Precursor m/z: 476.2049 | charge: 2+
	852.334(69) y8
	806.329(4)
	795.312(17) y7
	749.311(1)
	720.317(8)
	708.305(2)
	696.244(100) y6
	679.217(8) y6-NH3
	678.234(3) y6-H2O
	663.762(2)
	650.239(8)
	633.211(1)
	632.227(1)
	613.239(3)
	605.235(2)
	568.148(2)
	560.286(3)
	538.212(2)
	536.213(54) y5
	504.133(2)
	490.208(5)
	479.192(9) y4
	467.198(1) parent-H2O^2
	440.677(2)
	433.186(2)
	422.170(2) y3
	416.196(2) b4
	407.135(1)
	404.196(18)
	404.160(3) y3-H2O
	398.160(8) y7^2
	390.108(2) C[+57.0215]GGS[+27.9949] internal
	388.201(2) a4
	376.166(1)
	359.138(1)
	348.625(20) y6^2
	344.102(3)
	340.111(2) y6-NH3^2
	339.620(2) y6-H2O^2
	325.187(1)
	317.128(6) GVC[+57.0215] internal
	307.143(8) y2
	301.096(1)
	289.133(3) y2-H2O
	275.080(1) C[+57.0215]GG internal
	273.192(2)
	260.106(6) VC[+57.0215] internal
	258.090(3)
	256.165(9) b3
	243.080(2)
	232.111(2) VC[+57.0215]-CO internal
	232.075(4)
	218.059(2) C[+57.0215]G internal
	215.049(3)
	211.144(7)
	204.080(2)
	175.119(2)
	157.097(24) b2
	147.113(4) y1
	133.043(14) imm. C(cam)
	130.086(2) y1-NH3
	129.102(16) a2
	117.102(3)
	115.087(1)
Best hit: VGVC[+57.0215]GGS[+27.9949]C[+57.0215]K
How sure: highly likely, 90%
Elemental formula: C36H62N12O14S2 | Intensity explained: 79% | Bond coverage: 8 of 8 | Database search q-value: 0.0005 | Protein: Keratin, type II cuticular Hb6 (KRT86, O43790) | Position in protein: 476-484 | Residues the ladder does not order: none

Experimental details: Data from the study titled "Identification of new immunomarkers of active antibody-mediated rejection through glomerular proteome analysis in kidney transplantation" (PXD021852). Organism: Homo sapiens. The sample: material: laser-microdissected glomeruli from FFPE kidney allograft biopsy. Peptides were produced with trypsin as the protease. Mass spectrometer used: Orbitrap Fusion Lumos.